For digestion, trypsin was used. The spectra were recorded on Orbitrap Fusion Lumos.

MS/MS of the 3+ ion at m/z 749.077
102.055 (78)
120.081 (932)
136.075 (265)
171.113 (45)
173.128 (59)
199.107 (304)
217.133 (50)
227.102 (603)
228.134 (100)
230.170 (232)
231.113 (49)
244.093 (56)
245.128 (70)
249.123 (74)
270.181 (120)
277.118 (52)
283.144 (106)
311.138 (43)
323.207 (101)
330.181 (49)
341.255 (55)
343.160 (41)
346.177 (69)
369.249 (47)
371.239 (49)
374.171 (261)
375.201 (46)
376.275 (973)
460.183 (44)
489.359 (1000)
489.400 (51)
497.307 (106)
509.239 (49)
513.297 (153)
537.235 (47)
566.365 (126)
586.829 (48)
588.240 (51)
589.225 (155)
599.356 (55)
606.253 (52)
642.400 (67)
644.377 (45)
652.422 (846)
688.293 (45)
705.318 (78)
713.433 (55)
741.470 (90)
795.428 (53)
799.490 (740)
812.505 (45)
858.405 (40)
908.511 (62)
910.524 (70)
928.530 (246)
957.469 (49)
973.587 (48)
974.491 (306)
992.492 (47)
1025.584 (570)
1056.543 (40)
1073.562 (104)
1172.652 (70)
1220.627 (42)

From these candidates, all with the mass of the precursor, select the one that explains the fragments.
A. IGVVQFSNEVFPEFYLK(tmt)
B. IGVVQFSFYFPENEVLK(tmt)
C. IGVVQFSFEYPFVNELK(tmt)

Select A (IGVVQFSNEVFPEFYLK(tmt)). b and y ions that find a matching peak: 17 for A, 7 for B and 7 for C.

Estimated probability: 99%
Identified fragments:
| m/z | ion |
|---|---|
| 102.06 | Imm-E |
| 120.08 | Imm-F |
| 136.08 | Imm-Y |
| 171.11 | b2 |
| 199.11 | int. PE-CO |
| 217.13 | int. FP-CO |
| 227.10 | int. PE |
| 228.13 | int. VQ |
| 230.17 | tag ion |
| 244.09 | int. NE |
| 245.13 | int. FP |
| 249.12 | int. EF-CO |
| 270.18 | b3 |
| 277.12 | int. EF |
| 283.14 | int. FY-CO |
| 311.14 | int. FY |
| 341.26 | a4 |
| 343.16 | int. NEV |
| 369.25 | b4 |
| 374.17 | int. FPE |
| 375.20 | int. VQF |
| 376.28 | y1 |
| 489.36 | y2 |
| 497.31 | b5 |
| 513.30 | y6++ |
| 537.24 | int. PEFY |
| 586.83 | y7++ |
| 644.38 | b6 |
| 652.42 | y3 |
| 799.49 | y4 |
| 910.52 | y5-H2O |
| 928.53 | y5 |
| 957.47 | b9-NH3 |
| 974.49 | b9 |
| 1025.58 | y6 |
| 1056.54 | b10-NH3 |
| 1073.56 | b10 |
| 1172.65 | y7 |
| 1220.63 | b11 |